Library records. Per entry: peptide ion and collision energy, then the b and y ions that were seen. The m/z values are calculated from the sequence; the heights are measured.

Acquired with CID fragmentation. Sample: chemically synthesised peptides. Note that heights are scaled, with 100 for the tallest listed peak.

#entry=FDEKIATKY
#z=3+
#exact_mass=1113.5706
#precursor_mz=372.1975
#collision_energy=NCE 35
# mz,Height,ion
182.081,5.0,y1
241.634,4.0,y4^2
263.103,18.0,b2
298.176,9.0,y5^2
310.176,2.0,y2
317.166,3.0,b5^2
352.684,6.0,b6^2
362.224,6.0,y6^2
392.145,3.0,b3
411.224,13.0,y3
426.745,37.0,y7^2
467.256,2.0,b8^2
482.261,24.0,y4
484.258,100.0,y8^2
520.240,5.0,b4
595.345,4.0,y5
633.324,2.0,b5

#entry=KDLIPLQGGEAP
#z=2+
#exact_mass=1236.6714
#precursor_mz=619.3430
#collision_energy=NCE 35
# mz,Height,ion
187.108,1.0,y2
244.129,8.0,b2
340.721,4.0,b6^2
357.213,5.0,b3
373.172,1.0,y4
430.193,4.0,y5
433.261,1.0,b8^2
461.771,1.0,b9^2
470.297,82.0,b4
526.293,3.0,b10^2
558.252,3.0,y6
561.811,24.0,b11^2
567.350,5.0,b5
671.336,2.0,y7
680.434,4.0,b6
768.389,100.0,y8
808.493,9.0,b7
865.514,2.0,b8
881.473,3.0,y9
994.557,2.0,y10
1051.578,6.0,b10
1122.615,30.0,b11

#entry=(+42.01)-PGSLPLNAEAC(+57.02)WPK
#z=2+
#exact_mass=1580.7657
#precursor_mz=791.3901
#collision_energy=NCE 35
# mz,Height,ion
244.166,5.0,y2
284.124,7.0,b3
397.208,17.0,b4
430.245,14.0,y3
431.200,4.0,y7^2
494.261,2.0,b5
544.763,1.0,y9^2
590.276,10.0,y4
593.290,43.0,y10^2
607.345,2.0,b6
649.832,8.0,y11^2
661.313,16.0,y5
693.348,4.0,y12^2
721.388,4.0,b7
721.858,2.0,y13^2
861.392,10.0,y7
921.468,6.0,b9
975.435,12.0,y8
992.505,7.0,b10
1088.519,2.0,y9
1152.535,8.0,b11
1185.572,100.0,y10
1298.656,3.0,y11
1338.615,4.0,b12
1435.667,5.0,b13

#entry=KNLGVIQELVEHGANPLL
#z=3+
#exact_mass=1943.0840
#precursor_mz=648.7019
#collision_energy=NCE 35
# mz,Height,ion
342.239,15.2,y3
456.282,4.3,y4
596.322,32.6,y11^2
744.912,20.7,b14^2
801.934,100.0,b15^2
850.442,7.6,y8
851.480,1.1,y16^2
907.002,41.3,b17^2
908.502,9.8,y17^2

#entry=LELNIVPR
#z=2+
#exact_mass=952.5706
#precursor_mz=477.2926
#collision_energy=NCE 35
# mz,Height,ion
175.119,2.0,y1
242.666,9.0,y4^2
243.134,47.0,b2
272.172,52.0,y2
356.218,34.0,b3
371.240,69.0,y3
420.751,5.0,y7^2
470.261,12.0,b4
484.324,17.0,y4
583.345,34.0,b5
598.367,36.0,y5
682.413,26.0,b6
711.451,100.0,y6
840.494,3.0,y7

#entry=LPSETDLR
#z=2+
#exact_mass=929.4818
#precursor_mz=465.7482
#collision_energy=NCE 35
# mz,Height,ion
175.119,2.0,y1
211.144,11.0,b2
288.203,100.0,y2
298.176,1.0,b3
360.680,3.0,y6^2
403.230,2.0,y3
409.206,97.0,y7^2
427.219,3.0,b4
504.278,8.0,y4
633.320,4.0,y5
643.293,70.0,b6
720.352,31.0,y6
817.405,7.0,y7

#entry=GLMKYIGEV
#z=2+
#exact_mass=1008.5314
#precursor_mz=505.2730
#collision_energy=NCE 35
# mz,Height,ion
171.113,12.0,b2
215.628,2.0,b4^2
247.129,3.0,y2
302.153,8.0,b3
304.150,31.0,y3
382.212,3.0,b7^2
417.234,9.0,y4
420.220,39.0,y7^2
430.248,8.0,b4
446.733,59.0,b8^2
476.762,6.0,y8^2
580.298,10.0,y5
593.312,8.0,b5
706.396,89.0,b6
708.393,34.0,y6
763.417,17.0,b7
839.433,58.0,y7
892.460,100.0,b8

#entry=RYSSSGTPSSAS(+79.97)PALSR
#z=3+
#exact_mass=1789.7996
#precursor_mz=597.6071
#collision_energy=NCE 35
# mz,Height,ion
175.119,2.0,y1
262.151,10.0,y2
272.166,6.0,y5^2
355.665,1.0,y6^2
370.172,8.0,b7^2
375.235,5.0,y3
391.184,5.0,y7^2
418.698,3.0,b8^2
434.700,6.0,y8^2
446.272,5.0,y4
462.215,5.0,b9^2
478.216,3.0,y9^2
494.236,7.0,b4
505.731,3.0,b10^2
526.742,100.0,y10^2
541.249,9.0,b11^2
543.325,18.0,y5
577.266,9.0,y11^2
581.268,6.0,b5
624.748,3.0,b12^2
638.289,7.0,b6
649.293,1.0,y13^2
673.275,4.0,b13^2
692.809,2.0,y14^2
708.793,5.0,b14^2
710.323,17.0,y6
736.325,1.0,y15^2
739.337,44.0,b7
765.335,13.0,b15^2
781.360,14.0,y7
808.851,2.0,b16^2
836.390,1.0,b8
868.392,4.0,y8
923.422,3.0,b9
955.424,4.0,y9
1052.477,5.0,y10

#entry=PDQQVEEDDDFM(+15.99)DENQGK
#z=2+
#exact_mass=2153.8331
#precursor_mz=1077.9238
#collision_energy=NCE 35
# mz,Height,ion
332.193,3.0,y3
341.146,16.0,b3
446.236,21.0,y4
469.204,28.0,b4
550.222,9.0,y9^2
568.273,43.0,b5
575.278,35.0,y5
690.305,34.0,y6
697.315,25.0,b6
729.770,1.0,y12^2
794.291,3.0,y13^2
826.358,29.0,b7
837.341,33.0,y7
843.825,2.0,y14^2
907.855,2.0,y15^2
941.385,54.0,b8
971.884,25.0,y16^2
984.409,69.0,y8
1029.397,3.0,y17^2
1056.412,43.0,b9
1099.436,58.0,y9
1171.439,52.0,b10
1214.463,66.0,y10
1318.507,13.0,b11
1329.490,79.0,y11
1458.533,70.0,y12
1465.542,11.0,b12
1580.569,32.0,b13
1587.575,100.0,y13
1686.644,36.0,y14
1709.612,15.0,b14
1814.702,7.0,y15
1823.655,7.0,b15
1951.713,10.0,b16

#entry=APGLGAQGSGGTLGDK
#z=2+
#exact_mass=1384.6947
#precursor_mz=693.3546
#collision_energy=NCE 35
# mz,Height,ion
226.119,5.0,b3
262.140,3.0,y2
319.161,14.0,y3
339.203,13.0,b4
396.224,10.0,b5
432.245,7.0,y4
460.228,2.0,y10^2
467.261,10.0,b6
524.257,6.0,y12^2
533.293,4.0,y5
580.799,4.0,y13^2
590.314,7.0,y6
595.320,20.0,b7
609.310,19.0,y14^2
647.336,17.0,y7
652.341,5.0,b8
657.836,100.0,y15^2
734.368,14.0,y8
739.373,5.0,b9
791.389,70.0,y9
796.395,1.0,b10
853.416,1.0,b11
919.448,29.0,y10
954.464,4.0,b12
990.485,27.0,y11
1047.506,87.0,y12
1067.548,10.0,b13
1124.569,2.0,b14
1160.591,7.0,y13
1217.612,19.0,y14
1239.596,13.0,b15

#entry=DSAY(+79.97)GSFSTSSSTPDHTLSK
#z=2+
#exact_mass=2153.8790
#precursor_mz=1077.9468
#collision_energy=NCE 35
# mz,Height,ion
347.229,4.0,y3
448.277,17.0,y4
517.133,22.0,b4
536.767,2.0,y10^2
580.283,9.0,y11^2
585.336,20.0,y5
700.362,7.0,y6
791.373,9.0,y15^2
797.415,100.0,y7
808.255,25.0,b7
819.884,20.0,y16^2
895.287,5.0,b8
898.463,38.0,y8
904.836,7.0,b17^2
941.399,13.0,y17^2
961.378,16.0,b18^2
976.917,36.0,y18^2
985.495,50.0,y9
996.335,22.0,b9
1004.894,35.0,b19^2
1020.433,97.0,y19^2
1159.559,62.0,y11
1170.399,7.0,b11
1257.431,6.0,b12
1260.607,40.0,y12
1347.639,69.0,y13
1358.478,24.0,b13
1455.531,5.0,b14
1494.707,34.0,y14
1570.558,5.0,b15
1581.739,2.0,y15
1638.761,22.0,y16
1707.617,12.0,b16
1808.665,8.0,b17

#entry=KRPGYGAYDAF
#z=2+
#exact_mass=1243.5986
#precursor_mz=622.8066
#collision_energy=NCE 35
# mz,Height,ion
237.123,5.0,y2
285.203,16.0,b2
352.150,1.0,y3
365.703,2.0,b7^2
439.278,4.0,b4
447.235,7.0,b8^2
504.749,100.0,b9^2
515.214,2.0,y4
540.267,79.0,b10^2
558.759,2.0,y10^2
602.341,7.0,b5
659.362,4.0,b6
730.399,17.0,b7
893.463,16.0,b8
960.410,46.0,y9
1008.490,17.0,b9
1079.527,7.0,b10
1116.511,9.0,y10

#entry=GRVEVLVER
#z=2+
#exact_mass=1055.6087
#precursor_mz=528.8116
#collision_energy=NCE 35
# mz,Height,ion
175.119,44.0,y1
214.130,16.0,b2
304.162,10.0,y2
313.198,6.0,b3
403.230,19.0,y3
441.756,2.0,b8^2
442.241,43.0,b4
500.301,8.0,y8^2
516.314,40.0,y4
541.309,17.0,b5
615.382,80.0,y5
654.393,54.0,b6
744.425,51.0,y6
753.462,58.0,b7
843.493,65.0,y7
882.504,100.0,b8

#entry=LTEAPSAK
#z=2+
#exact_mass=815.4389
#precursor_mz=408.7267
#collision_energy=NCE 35
# mz,Height,ion
147.113,1.5,y1
201.621,2.9,y4^2
215.139,35.3,b2
301.661,1.5,y6^2
344.182,4.4,b3
352.185,4.4,y7^2
402.235,19.1,y4
415.219,1.5,b4
473.272,13.2,y5
512.271,4.4,b5
602.314,100.0,y6
670.341,1.5,b7
703.362,11.8,y7